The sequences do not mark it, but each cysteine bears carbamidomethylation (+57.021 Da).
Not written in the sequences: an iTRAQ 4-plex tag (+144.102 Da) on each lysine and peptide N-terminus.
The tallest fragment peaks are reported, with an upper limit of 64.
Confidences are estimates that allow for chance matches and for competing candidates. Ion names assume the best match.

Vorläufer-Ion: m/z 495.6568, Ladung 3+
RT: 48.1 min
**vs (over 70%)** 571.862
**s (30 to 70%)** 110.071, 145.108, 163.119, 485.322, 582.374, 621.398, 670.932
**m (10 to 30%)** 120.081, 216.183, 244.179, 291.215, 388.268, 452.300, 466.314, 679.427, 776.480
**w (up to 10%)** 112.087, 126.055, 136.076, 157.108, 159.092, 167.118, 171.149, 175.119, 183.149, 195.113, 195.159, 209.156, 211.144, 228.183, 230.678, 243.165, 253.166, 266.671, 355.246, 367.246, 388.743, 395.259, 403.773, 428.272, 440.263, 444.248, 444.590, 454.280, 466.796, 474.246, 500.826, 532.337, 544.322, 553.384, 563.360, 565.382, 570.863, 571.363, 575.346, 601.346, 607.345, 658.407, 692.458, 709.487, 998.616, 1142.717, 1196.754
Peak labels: 291.215 -> y1 | 388.268 -> y2 | 485.322 -> y3 | 243.165 -> y3^2 | 582.374 -> y4 | 679.427 -> y5 | 776.480 -> y6 | 388.743 -> y6^2 | 466.796 -> y7^2 | 1142.717 -> y9 | 571.862 -> y9^2 | 621.398 -> y10^2 | 244.179 -> b1 | 553.384 -> b4 | 709.487 -> b5 | 355.246 -> b5^2 | 403.773 -> b6^2 | 452.300 -> b7^2 | 500.826 -> b8^2 | 692.458 -> b5-NH3 | 395.259 -> b6-NH3^2 | 216.183 -> a1 | 167.118 -> internal PP-CO | 183.149 -> internal PL-CO | 195.113 -> internal PP | 211.144 -> internal PL | 367.246 -> internal PLR | 466.314 -> internal VPLR | 658.407 -> internal PLRPPP | 112.087 -> imm R-NH3
Ranked matches:
1) VVPLRPPPPPK (99%)
Calculated monoisotopic mass: 1483.9482 Da
Precursor error: +0.2 ppm
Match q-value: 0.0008
From protein: Cell surface hyaluronidase CEMIP2 (CEMIP2, Q9UHN6)
Taxon: Homo sapiens
Precursor neutral mass: 1483.949 Da
Order taken from the database: P3-L4

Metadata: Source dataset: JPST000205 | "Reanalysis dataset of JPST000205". Derived from Homo sapiens. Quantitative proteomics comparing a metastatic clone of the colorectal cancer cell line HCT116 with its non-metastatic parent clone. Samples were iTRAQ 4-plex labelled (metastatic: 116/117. The digesting enzyme was trypsin. Acquired on LTQ Orbitrap Velos.